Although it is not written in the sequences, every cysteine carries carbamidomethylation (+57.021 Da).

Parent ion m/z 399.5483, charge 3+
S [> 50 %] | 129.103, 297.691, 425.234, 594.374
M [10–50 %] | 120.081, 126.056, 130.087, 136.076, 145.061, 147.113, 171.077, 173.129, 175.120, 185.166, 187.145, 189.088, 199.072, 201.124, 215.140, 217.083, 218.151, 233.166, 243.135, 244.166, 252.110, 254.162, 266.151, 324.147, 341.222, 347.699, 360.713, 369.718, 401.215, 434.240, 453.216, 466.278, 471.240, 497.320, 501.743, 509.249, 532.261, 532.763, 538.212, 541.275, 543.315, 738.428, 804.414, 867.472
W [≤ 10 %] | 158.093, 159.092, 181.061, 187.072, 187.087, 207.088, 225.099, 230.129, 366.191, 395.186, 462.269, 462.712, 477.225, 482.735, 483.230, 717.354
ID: ESLEGSPRPPK
ID confidence: near certain, 99%
Mods: none
Elemental formula: C51H85N15O18
Monoisotopic mass: 1195.6197 Da
Explained intensity: 45%
Bond coverage: 8 of 10
Protein's organism: Homo sapiens
Neutral mass: 1195.623 Da
Residues whose order the peaks leave open: E1-S2, G5-S6
Fragment ions:
y1-18: 129.103
y1-17: 130.087
y1: 147.113
a2: 189.088
b2-18: 199.072
b2: 217.083
y2: 244.166
y5(2+): 297.691
y3: 341.222
y7-18(2+): 360.713
y7(2+): 369.718
y8-18(2+): 425.234
y8(2+): 434.240
y4: 497.320
y5: 594.374
y7: 738.428
y8: 867.472

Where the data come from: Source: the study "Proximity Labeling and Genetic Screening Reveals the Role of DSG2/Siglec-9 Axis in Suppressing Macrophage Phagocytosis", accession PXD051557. The sample derives from Homo sapiens. Protein cleavage by trypsin. Acquisition: HCD on Q Exactive.